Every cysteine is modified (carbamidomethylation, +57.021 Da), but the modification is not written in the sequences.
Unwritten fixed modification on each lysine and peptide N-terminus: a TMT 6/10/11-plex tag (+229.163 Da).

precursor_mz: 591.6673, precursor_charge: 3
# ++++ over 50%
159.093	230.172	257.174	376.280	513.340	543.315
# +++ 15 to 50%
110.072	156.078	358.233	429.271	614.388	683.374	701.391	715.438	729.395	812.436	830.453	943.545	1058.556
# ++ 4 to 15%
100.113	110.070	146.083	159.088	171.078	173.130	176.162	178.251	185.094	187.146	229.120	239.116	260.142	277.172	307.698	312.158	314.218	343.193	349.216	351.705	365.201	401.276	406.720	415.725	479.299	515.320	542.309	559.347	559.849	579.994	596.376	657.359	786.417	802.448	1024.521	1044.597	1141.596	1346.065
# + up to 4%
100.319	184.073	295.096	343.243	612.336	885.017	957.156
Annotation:
- 376.280: y1
- 513.340: y2
- 257.174: y2(2+)
- 614.388: y3
- 307.698: y3(2+)
- 715.438: y4
- 943.545: y6
- 1044.597: y7
- 358.233: b1
- 429.271: b2
- 543.315: b3
- 729.395: b4
- 1058.556: b7
- 596.376: y3-H2O
- 349.216: y4-H2O(2+)
- 812.436: b5-H2O
- 1141.596: b8-H2O
- 401.276: a2
- 515.320: a3
- 229.120: int(ID)
- 239.116: int(TH)
- 110.072: immonium H
- 159.093: immonium W
- 230.172: cleaved tag
Top hit: QANWTIDTTHK, very high, 99%
Chemical formula: C73[13C]8H127N19[15N]2O23
Precursor mass error: +10.0 ppm
Matched intensity: 71%
Bonds covered: 9 of 10
Source protein: Shikimate kinase (aroK, B8FQ91)
Protein's organism: Desulfitobacterium hafniense
Neutral mass: 1771.980 Da
Cleavage: one end was not made by the enzyme

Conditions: The biological source of the sample is Desulfitobacterium hafniense DCB-2. Experimental condition: strain: DCB-2; material: cells; extract: OFF-Gel peptide fraction; fraction: 10. Proteolysis: trypsin. Fragment spectra were generated by HCD and measured on Orbitrap Fusion Lumos.